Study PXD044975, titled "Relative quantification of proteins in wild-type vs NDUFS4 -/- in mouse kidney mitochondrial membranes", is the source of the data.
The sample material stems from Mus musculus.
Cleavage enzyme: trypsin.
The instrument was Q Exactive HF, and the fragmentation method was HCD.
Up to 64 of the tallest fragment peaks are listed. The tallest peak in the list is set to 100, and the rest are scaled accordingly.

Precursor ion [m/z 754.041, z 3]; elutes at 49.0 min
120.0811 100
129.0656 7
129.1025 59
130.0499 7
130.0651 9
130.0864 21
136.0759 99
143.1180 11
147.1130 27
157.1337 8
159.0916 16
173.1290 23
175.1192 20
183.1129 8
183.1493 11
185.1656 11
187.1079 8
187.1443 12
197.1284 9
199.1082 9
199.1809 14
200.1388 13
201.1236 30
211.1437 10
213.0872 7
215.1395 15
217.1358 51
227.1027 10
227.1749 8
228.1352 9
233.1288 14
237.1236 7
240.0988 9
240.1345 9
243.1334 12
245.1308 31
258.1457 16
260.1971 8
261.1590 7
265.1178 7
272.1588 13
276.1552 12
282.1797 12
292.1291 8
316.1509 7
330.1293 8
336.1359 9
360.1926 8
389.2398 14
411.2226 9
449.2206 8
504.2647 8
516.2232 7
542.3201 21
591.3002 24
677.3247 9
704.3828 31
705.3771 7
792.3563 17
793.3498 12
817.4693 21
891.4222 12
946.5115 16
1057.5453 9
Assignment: FPYTKEEYQQEILSDIEK, probability 0.99
PTMs: none | Formula: C103H154N22O35 | Theoretical neutral mass: 2259.0947 Da | Explained intensity: 64% | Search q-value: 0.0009 | Protein: UDP-glucuronosyltransferase 1-2 (Ugt1a2, P70691) | Position in protein: 81-98 | Observed mass: 2259.101 Da | Termini: one end was not made by the enzyme
Labelled peaks:
120.0811  imm(F)
129.1025  y1-H2O
130.0864  y1-NH3
136.0759  imm(Y)
147.1130  y1
173.1290  internal-LS-CO
183.1129  internal-LS-H2O
199.1809  internal-IL-CO
201.1236  internal-LS
215.1395  internal-EI-CO
217.1358  a2
227.1749  internal-IL
237.1236  internal-YT-CO
243.1334  internal-EI
245.1308  b2
258.1457  y2-H2O
265.1178  internal-YT
276.1552  y2
292.1291  internal-YQ
316.1509  internal-LSD
389.2398  y3
504.2647  y4
591.3002  y5
704.3828  y6
817.4693  y7
946.5115  y8
1057.5453  y9-NH3